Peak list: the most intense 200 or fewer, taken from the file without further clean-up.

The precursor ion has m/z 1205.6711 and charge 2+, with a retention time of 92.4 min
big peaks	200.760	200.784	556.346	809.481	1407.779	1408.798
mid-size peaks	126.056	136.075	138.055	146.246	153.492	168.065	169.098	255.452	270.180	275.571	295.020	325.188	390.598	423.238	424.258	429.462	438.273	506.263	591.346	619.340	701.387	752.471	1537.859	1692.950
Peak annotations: 556.35 is y5; 752.47 is y7; 809.48 is y8; 1407.78 is y14; 1692.95 is y17; 270.18 is b3; 619.34 is b6; 591.35 is a6; 169.10 is PA internal; 325.19 is GIGP internal; 136.08 is Imm-Y
Matches:
1. LVGYSVVGVEPSIMGIGPVPAIQK [0.90]
PTMs: none | Formula: C111H184N26O31S | Calculated mass: 2409.3342 Da | Explained intensity: 53% | Bonds covered: 7 of 23 | Source protein: 3-ketoacyl-CoA thiolase, mitochondrial (408291, A0A7M7R2I6) | Position in protein: 281-304 | Organism: Apis mellifera | Residues whose order the peaks leave open: L1-G3, Y4-V6, G8-E10, P11-I16, P18-V19, P20-K24

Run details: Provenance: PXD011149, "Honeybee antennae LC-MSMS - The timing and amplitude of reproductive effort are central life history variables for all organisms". Sample origin: Apis mellifera. Digest: trypsin. The peptides were measured on Q Exactive.